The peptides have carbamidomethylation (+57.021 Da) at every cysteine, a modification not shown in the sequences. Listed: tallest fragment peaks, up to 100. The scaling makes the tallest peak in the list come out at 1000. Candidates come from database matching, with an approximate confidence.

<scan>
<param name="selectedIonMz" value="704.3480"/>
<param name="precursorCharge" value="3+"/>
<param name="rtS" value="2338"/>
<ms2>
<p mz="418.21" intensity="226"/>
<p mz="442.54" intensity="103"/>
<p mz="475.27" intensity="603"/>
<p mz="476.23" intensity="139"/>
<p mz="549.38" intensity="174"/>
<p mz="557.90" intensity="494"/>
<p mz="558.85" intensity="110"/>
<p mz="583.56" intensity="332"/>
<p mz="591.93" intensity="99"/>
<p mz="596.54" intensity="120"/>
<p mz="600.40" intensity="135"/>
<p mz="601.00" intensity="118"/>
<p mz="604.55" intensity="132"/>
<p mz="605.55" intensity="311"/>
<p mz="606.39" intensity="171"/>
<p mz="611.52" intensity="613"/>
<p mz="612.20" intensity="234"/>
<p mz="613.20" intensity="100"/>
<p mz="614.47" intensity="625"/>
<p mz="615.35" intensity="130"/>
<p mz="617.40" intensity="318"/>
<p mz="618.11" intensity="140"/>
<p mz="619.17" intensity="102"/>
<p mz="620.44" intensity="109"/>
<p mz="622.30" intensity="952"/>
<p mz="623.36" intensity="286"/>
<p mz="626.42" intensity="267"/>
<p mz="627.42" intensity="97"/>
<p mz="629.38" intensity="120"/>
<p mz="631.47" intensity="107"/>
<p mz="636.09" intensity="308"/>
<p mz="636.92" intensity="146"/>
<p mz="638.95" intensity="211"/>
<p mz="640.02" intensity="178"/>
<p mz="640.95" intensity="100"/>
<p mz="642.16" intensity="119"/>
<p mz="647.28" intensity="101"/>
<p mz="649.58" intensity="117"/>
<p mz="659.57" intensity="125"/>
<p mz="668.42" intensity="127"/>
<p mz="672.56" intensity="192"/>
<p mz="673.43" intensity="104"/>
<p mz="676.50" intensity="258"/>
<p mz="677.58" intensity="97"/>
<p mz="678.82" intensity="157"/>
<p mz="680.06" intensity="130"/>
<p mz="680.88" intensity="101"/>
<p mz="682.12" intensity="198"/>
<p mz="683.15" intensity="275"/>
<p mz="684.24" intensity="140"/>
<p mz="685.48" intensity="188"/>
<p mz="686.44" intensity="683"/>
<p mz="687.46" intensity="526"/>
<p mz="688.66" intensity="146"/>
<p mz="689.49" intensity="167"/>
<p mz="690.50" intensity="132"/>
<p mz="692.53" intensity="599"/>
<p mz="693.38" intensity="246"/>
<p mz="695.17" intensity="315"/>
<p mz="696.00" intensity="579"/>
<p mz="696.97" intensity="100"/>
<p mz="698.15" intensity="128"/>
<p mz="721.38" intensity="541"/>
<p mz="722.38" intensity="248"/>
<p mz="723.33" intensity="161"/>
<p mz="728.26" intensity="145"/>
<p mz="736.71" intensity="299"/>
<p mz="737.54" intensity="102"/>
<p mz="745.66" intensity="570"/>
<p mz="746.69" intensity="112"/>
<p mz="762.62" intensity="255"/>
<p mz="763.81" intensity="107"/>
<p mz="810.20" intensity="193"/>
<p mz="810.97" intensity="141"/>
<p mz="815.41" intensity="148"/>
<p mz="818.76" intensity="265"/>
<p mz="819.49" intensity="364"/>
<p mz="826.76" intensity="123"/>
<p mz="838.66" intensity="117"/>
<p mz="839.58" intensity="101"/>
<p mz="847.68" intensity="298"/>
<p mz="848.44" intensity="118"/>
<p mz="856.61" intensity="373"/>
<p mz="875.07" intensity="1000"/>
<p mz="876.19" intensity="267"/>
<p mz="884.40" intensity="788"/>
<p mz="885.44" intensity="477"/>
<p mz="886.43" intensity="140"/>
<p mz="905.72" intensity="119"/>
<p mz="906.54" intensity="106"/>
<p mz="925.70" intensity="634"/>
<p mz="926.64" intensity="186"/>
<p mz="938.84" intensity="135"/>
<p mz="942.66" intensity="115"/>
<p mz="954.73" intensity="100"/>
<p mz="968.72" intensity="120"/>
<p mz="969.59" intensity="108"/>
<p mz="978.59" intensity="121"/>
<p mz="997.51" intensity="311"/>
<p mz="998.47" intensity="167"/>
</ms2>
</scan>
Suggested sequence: FHTSSAAIGNQLYVFGGGER, probability 99%
Mods: none
Theoretical neutral mass: 2110.0232 Da
Explained intensity: 30%
Cleavage: one end was not made by the enzyme
Order not fixed by the main ion series: F1-I8, N10-Q11, G17-R20
Marked peaks: 622.30 (y6) | 884.40 (y8) | 614.47 (b12 2+) | 475.27 (y5) | 696.00 (b13 2+) | 745.66 (b14 2+) | 721.38 (y7) | 557.90 (b11 2+) | 885.44 (y8 iso1) | 997.51 (y9) | 623.36 (y6 iso1) | 722.38 (y7 iso1) | 418.21 (y4) | 998.47 (y9 iso1) | 815.41 (b8) | 476.23 (y5 iso1) | 620.44 (y11 2+)

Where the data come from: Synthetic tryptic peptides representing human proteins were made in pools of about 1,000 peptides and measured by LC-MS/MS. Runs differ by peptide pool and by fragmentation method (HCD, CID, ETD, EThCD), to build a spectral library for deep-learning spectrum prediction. Conditions of this sample: run type: standard; material: synthetic tryptic peptide pool. MS2 spectra: CID, acquired on Orbitrap Fusion ETD. Fragment tolerance: 0.5 m/z. These are synthetic peptides, not a digest.